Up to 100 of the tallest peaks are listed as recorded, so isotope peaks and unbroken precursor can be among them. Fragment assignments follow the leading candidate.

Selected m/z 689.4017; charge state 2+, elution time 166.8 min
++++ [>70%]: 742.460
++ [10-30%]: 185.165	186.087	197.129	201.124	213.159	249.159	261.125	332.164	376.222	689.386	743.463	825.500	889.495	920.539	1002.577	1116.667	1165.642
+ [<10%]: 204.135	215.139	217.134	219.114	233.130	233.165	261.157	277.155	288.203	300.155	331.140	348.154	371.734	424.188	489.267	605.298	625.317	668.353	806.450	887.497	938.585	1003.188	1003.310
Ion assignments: 185.165 -> a(2); 213.159 -> b(2); 233.130 -> int(LM[Oxidation]-CO); 233.165 -> int(FI-CO); 249.159 -> int(YL-CO); 261.125 -> int(LM[Oxidation]); 261.157 -> int(FI); 277.155 -> int(YL); 288.203 -> y(2); 371.734 -> y(6)²⁺; 376.222 -> b(3); 424.188 -> int(YLM[Oxidation]); 742.460 -> y(6); 743.463 -> y(6) 13C; 825.500 -> y(7)-CH4SO; 889.495 -> y(7); 938.585 -> y(8)-CH4SO; 1002.577 -> y(8); 1165.642 -> y(9)
Interpretation: LVYLM[Oxidation]PPFIIR
Estimated confidence: 99%
Competing matches: none
Mods: oxidation on M5; Chemical formula: C68H108N14O14S; Precursor error: -0.1 ppm; Backbone bonds with an ion: 5 of 10; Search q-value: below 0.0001; Protein: Adenosylmethionine-8-amino-7-oxononanoate aminotransferase (bioA, Q8KGC1); Species: Chlorobaculum tepidum; Precursor neutral mass: 1376.789 Da

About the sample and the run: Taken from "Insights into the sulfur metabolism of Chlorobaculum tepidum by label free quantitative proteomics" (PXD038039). Sample organism: Chlorobaculum tepidum TLS. Sample details: material: whole cell lysate; time: 40 hours post incubation. The peptides come from proteins digested with trypsin. The data were collected using HCD fragmentation.